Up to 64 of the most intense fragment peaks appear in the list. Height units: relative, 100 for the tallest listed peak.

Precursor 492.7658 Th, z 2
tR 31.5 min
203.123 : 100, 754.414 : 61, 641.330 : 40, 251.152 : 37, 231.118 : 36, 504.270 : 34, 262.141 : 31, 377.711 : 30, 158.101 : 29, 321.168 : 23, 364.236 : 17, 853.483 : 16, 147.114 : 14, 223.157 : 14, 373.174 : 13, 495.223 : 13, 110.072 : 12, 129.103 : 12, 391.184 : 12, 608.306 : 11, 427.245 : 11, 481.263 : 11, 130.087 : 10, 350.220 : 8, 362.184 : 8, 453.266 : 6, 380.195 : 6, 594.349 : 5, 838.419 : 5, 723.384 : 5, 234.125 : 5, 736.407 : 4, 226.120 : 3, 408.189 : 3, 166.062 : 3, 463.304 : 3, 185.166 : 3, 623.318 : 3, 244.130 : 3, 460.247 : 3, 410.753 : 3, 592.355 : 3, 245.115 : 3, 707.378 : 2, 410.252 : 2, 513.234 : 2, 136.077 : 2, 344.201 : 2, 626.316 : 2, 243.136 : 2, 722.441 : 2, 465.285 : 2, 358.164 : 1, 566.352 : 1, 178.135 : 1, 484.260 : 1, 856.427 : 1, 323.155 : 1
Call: MVLHIQ[Deamidated]DK
How sure: firm, 99%
Modifications: deamidation on Q6; Chemical formula: C43H73N11O13S; Error: +6.1 ppm; Bonds covered: 7 of 7; Organism: Homo sapiens; Neutral mass: 983.517 Da; Residues whose order the peaks leave open: none
Fragment ions:
203.123	a2
754.414	y6
641.330	y5
251.152	internal LH
231.118	b2
504.270	y4
262.141	y2
377.711	y6 2+
321.168	y5 2+
364.236	internal LHI
853.483	y7
147.114	y1
223.157	internal LH-CO
373.174	y3-H2O
495.223	internal HIQ[Deamidated]D
110.072	imm. H
129.103	y1-H2O
391.184	y3
427.245	y7 2+
481.263	b4
130.087	y1-NH3
350.220	internal VLH
453.266	a4
380.195	internal HIQ[Deamidated]
594.349	b5
838.419	b7
723.384	b6
736.407	y6-H2O
463.304	internal VLHI
623.318	y5-H2O
244.130	y2-H2O
245.115	y2-NH3
344.201	b3
243.136	internal IQ[Deamidated]
358.164	internal IQ[Deamidated]D
566.352	a5

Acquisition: Source species: Homo sapiens. The protease used was trypsin. The technique used to fragment the peptides was HCD.